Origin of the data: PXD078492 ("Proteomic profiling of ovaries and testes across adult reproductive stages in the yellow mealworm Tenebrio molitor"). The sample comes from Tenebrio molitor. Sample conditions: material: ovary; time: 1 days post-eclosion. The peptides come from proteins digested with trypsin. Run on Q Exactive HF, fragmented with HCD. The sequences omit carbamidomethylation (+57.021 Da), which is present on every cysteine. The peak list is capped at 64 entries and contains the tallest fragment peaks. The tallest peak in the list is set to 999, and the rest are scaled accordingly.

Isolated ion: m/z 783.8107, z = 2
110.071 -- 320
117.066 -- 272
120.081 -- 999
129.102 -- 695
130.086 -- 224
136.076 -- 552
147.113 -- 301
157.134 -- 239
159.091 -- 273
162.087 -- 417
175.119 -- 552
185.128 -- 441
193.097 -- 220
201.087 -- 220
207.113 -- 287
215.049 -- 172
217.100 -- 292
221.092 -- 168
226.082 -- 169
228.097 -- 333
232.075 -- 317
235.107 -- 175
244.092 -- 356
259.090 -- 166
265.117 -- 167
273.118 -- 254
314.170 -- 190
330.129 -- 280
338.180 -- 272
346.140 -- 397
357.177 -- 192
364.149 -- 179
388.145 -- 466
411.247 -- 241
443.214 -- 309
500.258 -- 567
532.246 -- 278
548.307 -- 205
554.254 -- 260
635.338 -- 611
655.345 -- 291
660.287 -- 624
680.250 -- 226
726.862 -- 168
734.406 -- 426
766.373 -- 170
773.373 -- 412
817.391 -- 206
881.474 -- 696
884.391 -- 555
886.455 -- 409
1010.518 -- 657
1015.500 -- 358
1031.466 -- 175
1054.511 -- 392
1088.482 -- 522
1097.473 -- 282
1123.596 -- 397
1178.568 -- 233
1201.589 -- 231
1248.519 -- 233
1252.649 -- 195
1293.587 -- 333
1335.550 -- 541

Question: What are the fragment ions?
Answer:
y1: 175.119
y2: 338.180
y4: 554.254
y7: 884.391
y8: 1031.466
y9: 1088.482
y10: 1248.519
y11: 1335.550
b2: 232.075
immonium F: 120.081
immonium Y: 136.076

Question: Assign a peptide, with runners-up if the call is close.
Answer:
1) ACSCGFGCISEYR: 0.99
Probable second peptide in the scan: IAEELEFVSHHVR (2+), giving b2 185.128, b3 314.170, y3 411.247, b4 443.214, y4 548.307, y5 635.338, y6 734.406, y7 881.474, y8 1010.518, y9 1123.596, y10 1252.649